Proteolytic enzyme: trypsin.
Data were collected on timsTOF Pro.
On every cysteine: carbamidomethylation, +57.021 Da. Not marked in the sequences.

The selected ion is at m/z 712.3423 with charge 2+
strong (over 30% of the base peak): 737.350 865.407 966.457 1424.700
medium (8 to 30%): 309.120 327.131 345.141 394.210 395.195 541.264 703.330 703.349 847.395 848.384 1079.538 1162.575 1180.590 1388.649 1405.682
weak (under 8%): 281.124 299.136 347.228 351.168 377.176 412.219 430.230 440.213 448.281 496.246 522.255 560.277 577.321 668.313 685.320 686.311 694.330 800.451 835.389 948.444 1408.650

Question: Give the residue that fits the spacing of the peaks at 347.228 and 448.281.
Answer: For a gap of 101.053, the match is threonine (T), with residue mass 101.048.

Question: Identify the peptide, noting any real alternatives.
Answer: ENTITQCETSLK
Chance of being right: 0.99

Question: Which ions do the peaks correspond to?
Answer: 347.228 [y3], 448.281 [y4], 577.321 [y5], 737.350 [y6], 865.407 [y7], 966.457 [y8], 1079.538 [y9], 1180.590 [y10], 345.141 [b3], 847.395 [y7-H2O], 848.384 [y7-NH3], 948.444 [y8-H2O], 1162.575 [y10-H2O], 327.131 [b3-H2O], 440.213 [b4-H2O], 541.264 [b5-H2O], 703.330 [p-H2O 2+], 430.230 [internal NTIT]

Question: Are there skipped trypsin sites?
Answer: No, none.

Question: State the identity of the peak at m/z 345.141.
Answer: Ion b3 is the peak at m/z 345.141: the first 3 residues (ENT), charge 1+.